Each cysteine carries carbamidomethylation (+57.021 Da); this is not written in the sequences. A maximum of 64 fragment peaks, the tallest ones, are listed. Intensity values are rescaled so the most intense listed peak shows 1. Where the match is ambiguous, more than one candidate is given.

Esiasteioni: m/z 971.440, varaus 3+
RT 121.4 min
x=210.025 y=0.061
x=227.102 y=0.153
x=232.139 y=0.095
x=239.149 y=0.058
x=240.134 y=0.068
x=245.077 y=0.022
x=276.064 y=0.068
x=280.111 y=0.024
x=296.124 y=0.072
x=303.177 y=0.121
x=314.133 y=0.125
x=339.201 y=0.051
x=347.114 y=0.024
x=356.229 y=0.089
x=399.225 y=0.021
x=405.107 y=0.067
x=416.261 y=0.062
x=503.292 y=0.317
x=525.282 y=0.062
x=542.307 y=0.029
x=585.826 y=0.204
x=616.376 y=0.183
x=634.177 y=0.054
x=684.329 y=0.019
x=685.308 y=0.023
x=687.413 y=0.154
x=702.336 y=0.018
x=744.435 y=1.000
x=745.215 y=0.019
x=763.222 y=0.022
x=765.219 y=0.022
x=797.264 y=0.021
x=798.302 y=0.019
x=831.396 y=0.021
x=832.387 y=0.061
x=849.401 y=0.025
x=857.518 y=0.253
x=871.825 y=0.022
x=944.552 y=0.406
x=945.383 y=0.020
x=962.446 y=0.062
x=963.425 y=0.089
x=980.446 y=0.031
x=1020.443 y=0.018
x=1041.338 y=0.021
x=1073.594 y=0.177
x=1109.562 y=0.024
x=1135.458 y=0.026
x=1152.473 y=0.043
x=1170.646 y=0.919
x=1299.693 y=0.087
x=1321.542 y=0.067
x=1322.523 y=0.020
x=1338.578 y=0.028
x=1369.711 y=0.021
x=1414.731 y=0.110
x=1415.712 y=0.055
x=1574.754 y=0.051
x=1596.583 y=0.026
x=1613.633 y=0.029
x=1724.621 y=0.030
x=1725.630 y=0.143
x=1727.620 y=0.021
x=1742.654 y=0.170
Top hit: QKVWCFMGDGECDEPESLGAISLAGR [0.99]
PTMs: only the fixed ones; Molecular formula: C123H190N34O42S3; Theoretical neutral mass: 2911.2939 Da; Share of listed intensity explained: 89%; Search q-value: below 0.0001; Protein match: Pyruvate dehydrogenase E1 component (aceE, Q59637); Position in protein: 217-242; Taxon: Pseudomonas aeruginosa; Precursor neutral mass: 2911.298 Da; Order not shown by the fragments: Q1-V3, G8-E11, C12-D13, G25-R26
Peak labels:
- int(EP), 227.10
- y2, 232.14
- b2-H2O, 239.15
- b2-NH3, 240.13
- int(DE), 245.08
- int(CD), 276.06
- int(PES-H2O), 296.12
- y3, 303.18
- int(PES), 314.13
- b3-NH3, 339.20
- int(WC), 347.11
- b3, 356.23
- int(ECD), 405.11
- y4, 416.26
- y5, 503.29
- b4-NH3, 525.28
- b4, 542.31
- y12++, 585.83
- y6, 616.38
- b5-H2O, 684.33
- b5-NH3, 685.31
- y7, 687.41
- b5, 702.34
- y8, 744.44
- b13-H2O++, 798.30
- b6-H2O, 831.40
- b6-NH3, 832.39
- b6, 849.40
- y9, 857.52
- b14++, 871.83
- y10, 944.55
- b7-NH3, 963.43
- b7, 980.45
- b8-NH3, 1020.44
- y11, 1073.59
- b9-NH3, 1135.46
- y12, 1170.65
- y13, 1299.69
- b11-NH3, 1321.54
- y15, 1574.75
- b13-NH3, 1596.58
- b14-NH3, 1725.63
- b14, 1742.65

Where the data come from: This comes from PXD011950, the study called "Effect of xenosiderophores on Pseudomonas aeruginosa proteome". The sample was obtained from Pseudomonas aeruginosa PAO1. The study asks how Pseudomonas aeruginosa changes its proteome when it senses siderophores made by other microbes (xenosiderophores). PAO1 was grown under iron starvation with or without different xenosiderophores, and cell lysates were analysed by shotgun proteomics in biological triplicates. Recorded for this sample: strain: PAO1; material: cell lysate; medium: iron-starvation medium. Protein cleavage by trypsin. MS instrument: Q Exactive.